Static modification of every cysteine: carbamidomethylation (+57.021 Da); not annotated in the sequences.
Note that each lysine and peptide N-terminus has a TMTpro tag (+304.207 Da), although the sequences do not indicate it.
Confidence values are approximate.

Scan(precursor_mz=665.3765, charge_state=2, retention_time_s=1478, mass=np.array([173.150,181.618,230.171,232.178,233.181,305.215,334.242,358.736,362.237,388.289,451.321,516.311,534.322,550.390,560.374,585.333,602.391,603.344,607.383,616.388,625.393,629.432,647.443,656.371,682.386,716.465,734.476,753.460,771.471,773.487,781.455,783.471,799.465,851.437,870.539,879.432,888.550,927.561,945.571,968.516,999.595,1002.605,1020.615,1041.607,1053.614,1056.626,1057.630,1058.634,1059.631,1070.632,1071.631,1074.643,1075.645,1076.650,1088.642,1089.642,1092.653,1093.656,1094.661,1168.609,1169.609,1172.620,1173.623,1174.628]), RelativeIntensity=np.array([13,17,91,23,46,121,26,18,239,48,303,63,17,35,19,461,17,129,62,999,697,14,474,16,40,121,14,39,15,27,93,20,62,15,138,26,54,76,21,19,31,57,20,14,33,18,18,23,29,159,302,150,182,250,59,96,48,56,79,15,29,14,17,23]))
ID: GPGS(+79.97)PVK
Certainty: 99%
Mods: phosphorylation on S4
Elemental formula: C44[13C]14H99N10[15N]4O18P
Precursor mass error: +2.6 ppm
Explained intensity: 50%
Backbone bonds with an ion: 5 of 6
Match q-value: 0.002
Measured neutral mass: 1328.738 Da
Order taken from the database: P2-G3
Fragment annotation: 305.215 is tag ion, 334.242 is a1, 358.736 is y4-H3PO4++, 362.237 is b1, 451.321 is y1, 516.311 is b3, 550.390 is y2, 585.333 is b4-H3PO4, 616.388 is prec-H3PO4++, 629.432 is y3-H2O, 647.443 is y3, 656.371 is prec-H2O++, 682.386 is b5-H3PO4, 716.465 is y4-H3PO4, 773.487 is y5-H3PO4, 781.455 is b6-H3PO4, 851.437 is a6, 870.539 is y6-H3PO4, 879.432 is b6, 968.516 is y6

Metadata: Species of origin: Mus musculus. The sample: strain: C57BL/6J; material: substantia nigra; extract: phosphopeptide enrichment (Fe-NTA); method: TMTpro multiplex, Orbitrap LC-MS/MS; mixed conditions: alpha-synuclein monomer or preformed fibril injection, normoxia (21% oxygen) or hypoxia (11% oxygen). The protease used was trypsin. Peptides were fragmented with HCD.